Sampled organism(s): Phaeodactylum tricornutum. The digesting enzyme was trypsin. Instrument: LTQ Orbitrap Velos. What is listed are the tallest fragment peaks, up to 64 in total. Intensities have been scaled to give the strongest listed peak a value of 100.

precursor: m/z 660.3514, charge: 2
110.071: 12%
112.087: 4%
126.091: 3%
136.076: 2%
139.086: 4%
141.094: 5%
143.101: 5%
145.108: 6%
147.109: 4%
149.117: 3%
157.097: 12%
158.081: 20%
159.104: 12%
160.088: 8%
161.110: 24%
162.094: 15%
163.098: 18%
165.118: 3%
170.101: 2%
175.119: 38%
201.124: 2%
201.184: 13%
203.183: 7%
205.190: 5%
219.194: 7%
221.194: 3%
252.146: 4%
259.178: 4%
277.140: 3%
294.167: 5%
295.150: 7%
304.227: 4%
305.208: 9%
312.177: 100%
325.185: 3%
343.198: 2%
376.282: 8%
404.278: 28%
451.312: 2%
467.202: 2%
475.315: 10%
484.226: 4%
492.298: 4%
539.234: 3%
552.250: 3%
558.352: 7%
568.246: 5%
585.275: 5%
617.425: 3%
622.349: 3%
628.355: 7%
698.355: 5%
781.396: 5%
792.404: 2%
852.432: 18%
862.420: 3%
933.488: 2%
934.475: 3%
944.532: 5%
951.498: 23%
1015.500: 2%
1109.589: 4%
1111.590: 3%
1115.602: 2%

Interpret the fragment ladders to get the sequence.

The uncharged mass of the precursor at m/z 660.3514 (2+) is 1318.688 Da.

From a start of water plus a proton (19.018), the y ions read from the C-terminal end:
y1 175.119: +156.101 = R
y2 312.177: +137.058 = H
y4 484.226: +172.049 = maybe D + G; order not shown
y5 585.275: +101.049 = T
y6 698.355: +113.080 = L/I
Going from the last y ion to the whole peptide (MH+): 621.34 = maybe M + W, after taking off the terminal +304.21; order not shown

Stepping through the b ions from the N-terminus, beginning from a proton (1.007):
b1 404.278: +403.271 = V with the terminal +304.21
b2 475.315: +71.037 = A
b3 622.349: +147.034 = M(+15.99)

Combined: [+304.2054]-VAM[+15.9949]LT<gap 172.049>HR. These steps give only the mass of each gap. L is written for L/I.

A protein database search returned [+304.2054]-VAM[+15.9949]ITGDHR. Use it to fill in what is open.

172.049: GD, 172.048 by calculation
Whole peptide: calculated 1318.697 Da, measured 1318.688.

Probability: 0.99
Annotated peaks: H immonium = 110.071, R-NH3 immonium = 112.087, y1 = 175.119, y2-H2O = 294.167, y2-NH3 = 295.150, y2 = 312.177, a1 = 376.282, b1 = 404.278, y4-NH3 = 467.202, b2 = 475.315, y4 = 484.226, b3-CH4SO = 558.352, y5-NH3 = 568.246, y5 = 585.275, b3 = 622.349, parent-CH4SO 2+ = 628.355, y6 = 698.355, y7-CH4SO = 781.396, y8-CH4SO = 852.432, b7-CH4SO = 944.532